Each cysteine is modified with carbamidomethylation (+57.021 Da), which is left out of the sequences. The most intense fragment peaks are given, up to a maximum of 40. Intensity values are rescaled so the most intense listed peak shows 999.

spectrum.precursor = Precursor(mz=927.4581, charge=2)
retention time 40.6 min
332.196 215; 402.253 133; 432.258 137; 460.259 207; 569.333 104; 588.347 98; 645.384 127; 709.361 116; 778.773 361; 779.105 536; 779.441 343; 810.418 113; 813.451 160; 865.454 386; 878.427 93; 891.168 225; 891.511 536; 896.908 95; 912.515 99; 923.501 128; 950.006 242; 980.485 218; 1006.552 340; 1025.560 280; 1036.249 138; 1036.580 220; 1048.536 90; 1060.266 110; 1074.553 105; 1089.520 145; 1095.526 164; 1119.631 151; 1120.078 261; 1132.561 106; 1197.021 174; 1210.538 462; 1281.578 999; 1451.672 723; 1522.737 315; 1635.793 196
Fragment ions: y5 = 588.347, y6 = 645.384, y8 = 865.454, y9 = 980.485, y10 = 1095.526, y11 = 1210.538, y12 = 1281.578, y14 = 1451.672, y15 = 1522.737, y16 = 1635.793, b3 = 332.196, b5 = 460.259, a5 = 432.258
Leading candidate: AFIAGIADDN[+0.9840]GYGWAIAK
Probability correct: 99%
Elemental formula: C86H124N20O26; Theoretical neutral mass: 1852.8996 Da; Intensity explained: 44%; Bond coverage: 11 of 17; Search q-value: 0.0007; Observed mass: 1852.902 Da

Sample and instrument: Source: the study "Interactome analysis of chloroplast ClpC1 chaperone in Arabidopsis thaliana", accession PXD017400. Sample source (organism): Arabidopsis thaliana. Cleaved with trypsin. The mass spectrometer used for acquisition was Q Exactive.